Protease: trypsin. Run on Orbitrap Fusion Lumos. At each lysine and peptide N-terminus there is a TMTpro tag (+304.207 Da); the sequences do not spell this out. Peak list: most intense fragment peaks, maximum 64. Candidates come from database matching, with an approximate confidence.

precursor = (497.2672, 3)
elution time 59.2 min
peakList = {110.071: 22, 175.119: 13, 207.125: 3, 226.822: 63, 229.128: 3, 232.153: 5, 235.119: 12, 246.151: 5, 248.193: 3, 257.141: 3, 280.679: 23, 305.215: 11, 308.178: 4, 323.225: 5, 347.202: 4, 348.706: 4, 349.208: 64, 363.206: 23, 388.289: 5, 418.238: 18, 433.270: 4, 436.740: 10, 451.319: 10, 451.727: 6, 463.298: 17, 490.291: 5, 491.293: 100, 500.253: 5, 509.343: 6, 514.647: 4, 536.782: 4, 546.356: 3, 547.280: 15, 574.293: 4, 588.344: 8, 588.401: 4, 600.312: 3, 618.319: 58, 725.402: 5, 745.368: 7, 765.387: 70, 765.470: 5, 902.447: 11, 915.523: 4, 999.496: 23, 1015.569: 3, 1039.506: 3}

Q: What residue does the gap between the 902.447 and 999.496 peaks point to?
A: The interval measures 97.049 and matches proline (P), residue mass 97.053.

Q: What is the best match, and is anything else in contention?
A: WPHFAEATAR, confident, 99%

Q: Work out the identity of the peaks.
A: y1 +R (175.119) | y3 +TA (347.202) | y4 +A (418.238) | y5 +E (547.280) | y6 +A (618.319) | y7 +F (765.387) | y8 +H (902.447) | y8²⁺ (451.727) | y9 +P (999.496) | y9²⁺ (500.253) | b1 +W (491.293) | b2 +P (588.344) | b3 +H (725.402) | b3²⁺ (363.206) | b4²⁺ +F (436.740) | b6²⁺ +AE (536.782) | y2-NH3 (229.128) | y6-H2O (600.312) | a1 (463.298) | int PH-CO (207.125) | int PH (235.119) | imm. H (110.071) | intact tag (305.215)

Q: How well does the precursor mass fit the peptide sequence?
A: From the calculated m/z, 497.2672, an error of 0.0 ppm follows.

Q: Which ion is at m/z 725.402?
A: The peak at m/z 725.402 comes from b3, that is, the first 3 residues (WPH), charge 1+.

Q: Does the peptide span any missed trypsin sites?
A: No, none.